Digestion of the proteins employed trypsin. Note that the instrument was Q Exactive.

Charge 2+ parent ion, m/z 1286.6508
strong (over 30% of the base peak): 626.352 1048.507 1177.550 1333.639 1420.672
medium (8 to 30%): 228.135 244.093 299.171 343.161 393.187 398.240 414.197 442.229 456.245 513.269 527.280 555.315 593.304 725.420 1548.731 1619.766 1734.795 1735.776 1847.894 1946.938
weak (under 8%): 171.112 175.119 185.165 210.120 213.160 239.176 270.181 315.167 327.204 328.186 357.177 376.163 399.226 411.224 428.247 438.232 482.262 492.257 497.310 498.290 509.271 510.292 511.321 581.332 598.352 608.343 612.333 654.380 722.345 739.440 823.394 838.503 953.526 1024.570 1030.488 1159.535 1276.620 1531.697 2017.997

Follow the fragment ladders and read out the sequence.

At charge 2+, a precursor m/z of 1286.6508 gives a neutral mass of 2571.287 Da.

The y ions, taken from the C-terminus, build up from water plus a proton (19.018):
y1 175.119: +156.101 = R
y 393.187: +218.068 = a gap that could be A + M(+15.99), or M + S
y 492.257: +99.070 = V
y 593.304: +101.047 = T
y 722.345: +129.041 = E
y 823.394: +101.049 = T
y 1048.507: +225.113 = a gap that could be P + Q
y 1177.550: +129.043 = E
y 1276.620: +99.070 = V
y 1333.639: +57.019 = G
y 1420.672: +87.033 = S
y 1548.731: +128.059 = Q
y 1619.766: +71.035 = A
y 1734.795: +115.029 = D
y 1847.894: +113.099 = L/I
y 2017.997: +170.103 = a gap that could be A + V, or G + L/I
Going from the last y ion to the whole peptide (MH+): 554.30 = an open gap

b series (read from the N-terminus; start 1.007, a proton):
b2 213.160: +212.153 = a gap that could be L/I + V
b3 328.186: +115.026 = D
b 456.245: +128.059 = a gap that could be Q, or A + G
b 555.315: +99.070 = V
b 626.352: +71.037 = A
b 725.420: +99.068 = V
b 838.503: +113.083 = L/I
b 953.526: +115.023 = D
b 1024.570: +71.044 = A

What the steps support is [212.153]D[128.059]VAVLDAQSGVE[225.113]TETV[218.068]R; they leave the rest open. Leu and Ile weigh the same, so both are written L.

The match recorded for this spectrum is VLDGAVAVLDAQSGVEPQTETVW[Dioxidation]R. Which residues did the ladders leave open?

Gap 212.153 -> VL (212.152)
Gap 128.059 -> GA (128.059)
Gap 225.113 -> PQ (225.111)
Gap 218.068 -> W[Dioxidation] (218.069)
The whole peptide comes to 2571.282 Da, against 2571.287 measured.

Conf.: 0.90
Ion assignments: 171.112 [int AV], 175.119 [y1], 185.165 [a2], 213.160 [b2], 228.135 [int GAV], 244.093 [int DGA], 270.181 [int VAV], 299.171 [int GAVA], 328.186 [b3], 343.161 [int DGAV], 357.177 [int LDGA], 376.163 [y2-NH3], 393.187 [y2], 399.226 [int AVLD], 428.247 [a5], 438.232 [b5-H2O], 456.245 [b5], 492.257 [y3], 555.315 [b6], 593.304 [y4], 598.352 [a7], 608.343 [b7-H2O], 626.352 [b7], 722.345 [y5], 725.420 [b8], 823.394 [y6], 838.503 [b9], 953.526 [b10], 1024.570 [b11], 1030.488 [y8-H2O], 1048.507 [y8], 1159.535 [y9-H2O], 1177.550 [y9], 1276.620 [y10], 1333.639 [y11], 1420.672 [y12], 1531.697 [y13-NH3], 1548.731 [y13], 1619.766 [y14], 1734.795 [y15], 1847.894 [y16], 1946.938 [y17], 2017.997 [y18]